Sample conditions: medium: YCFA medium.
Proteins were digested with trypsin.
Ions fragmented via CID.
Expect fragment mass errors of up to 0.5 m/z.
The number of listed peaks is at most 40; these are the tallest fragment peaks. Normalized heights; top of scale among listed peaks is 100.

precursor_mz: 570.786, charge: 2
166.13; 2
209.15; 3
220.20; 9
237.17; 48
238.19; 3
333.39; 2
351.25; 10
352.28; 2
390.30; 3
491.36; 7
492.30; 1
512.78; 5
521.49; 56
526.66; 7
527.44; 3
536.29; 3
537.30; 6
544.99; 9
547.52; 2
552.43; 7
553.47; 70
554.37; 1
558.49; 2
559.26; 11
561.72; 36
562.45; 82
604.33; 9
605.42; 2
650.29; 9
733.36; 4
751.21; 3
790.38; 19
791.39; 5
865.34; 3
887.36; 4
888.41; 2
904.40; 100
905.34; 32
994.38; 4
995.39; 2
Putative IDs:
#1 VHNGEITNEK	very high, 99%
Mods: none; Share of listed intensity explained: 63%; Taxon: Butyrivibrio fibrisolvens; Order not fixed by the main ion series: G4-E5, T7-N8
What each peak is:
ion	m/z
y4	491.36
y5	604.33
y7	790.38
y8	904.40
y9++	521.49
b2	237.17
b3	351.25
b5	537.30
b6	650.29
b8	865.34
b9	994.38
y8-NH3	887.36
b2-NH3	220.20
a2	209.15
p-H2O++	561.72
b3 isotope	352.28
y4 isotope	492.30
y5 isotope	605.42
y7 isotope	791.39
y8-NH3 isotope	888.41
y8 isotope	905.34
b9 isotope	995.39